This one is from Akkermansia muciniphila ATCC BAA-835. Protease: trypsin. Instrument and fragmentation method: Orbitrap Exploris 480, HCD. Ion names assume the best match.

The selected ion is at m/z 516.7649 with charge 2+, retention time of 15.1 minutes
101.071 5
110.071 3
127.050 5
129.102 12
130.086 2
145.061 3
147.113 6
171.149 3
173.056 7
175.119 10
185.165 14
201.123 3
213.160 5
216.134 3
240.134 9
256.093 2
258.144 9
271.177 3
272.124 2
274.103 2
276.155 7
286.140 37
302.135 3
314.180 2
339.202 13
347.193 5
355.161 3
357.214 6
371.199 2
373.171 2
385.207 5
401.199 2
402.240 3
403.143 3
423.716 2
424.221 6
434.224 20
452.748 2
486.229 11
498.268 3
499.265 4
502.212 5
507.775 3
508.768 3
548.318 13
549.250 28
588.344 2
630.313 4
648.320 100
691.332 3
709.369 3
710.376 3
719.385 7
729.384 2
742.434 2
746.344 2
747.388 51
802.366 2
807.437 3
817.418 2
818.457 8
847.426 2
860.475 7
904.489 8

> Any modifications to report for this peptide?
No modifications to list.

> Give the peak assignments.
y1 = 147.113, y2 = 276.155, y3 = 347.193, y4 = 434.224, y5 = 549.250, y6 = 648.320, y7 = 747.388, y8 = 860.475, b2 = 173.056, b3 = 286.140, b4 = 385.207, y1-H2O = 129.102, y1-NH3 = 130.086, y6-H2O = 630.313, y7-H2O = 729.384, a2 = 145.061, a3 = 258.144, a4 = 357.214, internal LV-CO = 185.165, internal LV = 213.160, internal DSA-H2O = 256.093, internal DSA = 274.103, internal VDS = 302.135, internal VDSA = 373.171, internal DSAE = 403.143

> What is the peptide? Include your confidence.
* GDLVVDSAEK	99%

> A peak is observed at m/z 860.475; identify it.
The ion at m/z 860.475 is y8, corresponding to the last 8 residues (LVVDSAEK), charge 1+.

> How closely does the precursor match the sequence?
The calculated value is m/z 516.7640, and the resulting error is +1.7 ppm.

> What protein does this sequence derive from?
DNA-directed RNA polymerase subunit beta (rpoB, B2UQY2), residues 891 to 900.

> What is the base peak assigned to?
m/z 648.320 corresponds to y6, i.e. the last 6 residues (VDSAEK), charge 1+.